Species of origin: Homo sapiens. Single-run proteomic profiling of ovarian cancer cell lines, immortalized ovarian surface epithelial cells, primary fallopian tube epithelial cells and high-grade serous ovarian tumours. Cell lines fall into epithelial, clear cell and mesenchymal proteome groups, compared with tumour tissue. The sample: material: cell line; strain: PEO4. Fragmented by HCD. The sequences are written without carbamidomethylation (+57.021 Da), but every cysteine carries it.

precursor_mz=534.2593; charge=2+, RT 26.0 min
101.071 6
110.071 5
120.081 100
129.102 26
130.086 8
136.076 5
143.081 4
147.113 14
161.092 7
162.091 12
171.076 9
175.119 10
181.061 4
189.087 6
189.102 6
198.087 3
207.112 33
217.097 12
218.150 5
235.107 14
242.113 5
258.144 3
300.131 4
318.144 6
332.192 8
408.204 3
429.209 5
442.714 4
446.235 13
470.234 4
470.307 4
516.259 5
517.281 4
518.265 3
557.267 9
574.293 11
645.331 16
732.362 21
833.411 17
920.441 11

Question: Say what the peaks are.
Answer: 147.113: y1 +K, 218.150: y2 +A, 332.192: y3 +N, 446.235: y4 +N, 574.293: y5 +Q, 645.331: y6 +A, 732.362: y7 +S, 833.411: y8 +T, 920.441: y9 +S, 235.107: b2 +FS, 129.102: y1-H2O, 130.086: y1-NH3, 429.209: y4-NH3, 557.267: y5-NH3, 408.204: y8-H2O++, 217.097: b2-H2O, 318.144: b3-H2O, 207.112: a2, 161.092: int(ST-CO), 171.076: int(ST-H2O), 189.087: int(ST), 300.131: int(NNA), 101.071: imm(Q), 120.081: imm(F)

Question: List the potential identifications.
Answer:
* FSTSAQNNAK, probability 0.99